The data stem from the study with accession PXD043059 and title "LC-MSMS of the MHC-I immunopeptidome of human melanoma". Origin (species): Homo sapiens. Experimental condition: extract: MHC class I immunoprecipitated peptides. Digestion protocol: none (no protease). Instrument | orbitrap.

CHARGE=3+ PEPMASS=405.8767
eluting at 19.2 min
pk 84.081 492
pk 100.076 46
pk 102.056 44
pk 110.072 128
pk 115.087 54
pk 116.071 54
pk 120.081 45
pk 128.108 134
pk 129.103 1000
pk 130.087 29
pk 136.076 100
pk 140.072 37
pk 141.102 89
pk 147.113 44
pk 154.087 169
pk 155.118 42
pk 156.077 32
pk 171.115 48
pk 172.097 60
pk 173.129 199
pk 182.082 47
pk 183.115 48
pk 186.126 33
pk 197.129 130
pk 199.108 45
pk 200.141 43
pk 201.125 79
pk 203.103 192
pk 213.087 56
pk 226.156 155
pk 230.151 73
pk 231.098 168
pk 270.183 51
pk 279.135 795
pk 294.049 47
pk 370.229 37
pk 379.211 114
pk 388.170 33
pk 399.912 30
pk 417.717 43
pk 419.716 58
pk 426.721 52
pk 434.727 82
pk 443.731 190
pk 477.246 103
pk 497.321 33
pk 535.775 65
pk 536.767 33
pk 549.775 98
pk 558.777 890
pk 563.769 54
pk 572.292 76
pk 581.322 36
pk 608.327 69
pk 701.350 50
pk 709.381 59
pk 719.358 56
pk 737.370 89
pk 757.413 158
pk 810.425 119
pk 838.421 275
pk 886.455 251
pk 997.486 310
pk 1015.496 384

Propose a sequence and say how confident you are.
VTEEGKRHPY, secure

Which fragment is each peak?
ion	m/z
y9++	558.777
y2	279.135
imm K-NH3	84.081
y8	1015.496
y8-H2O	997.486
y7	886.455
a2	173.129
internal TE-CO	203.103
y7++	443.731
internal TE	231.098
y6	757.413
imm H	110.072
y6++	379.211
imm Y	136.076
y9-H2O++	549.775
y7-H2O++	434.727
b2	201.125
y4	572.292
internal TE-H2O	213.087
b2-H2O	183.115
y1	182.082
imm E	102.056
internal GK	186.126

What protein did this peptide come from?
PDZ and LIM domain protein 1 (PDLIM1, O00151), residues 93 to 102.

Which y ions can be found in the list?
y1, y2, y4, y6, y7, y8 and y9.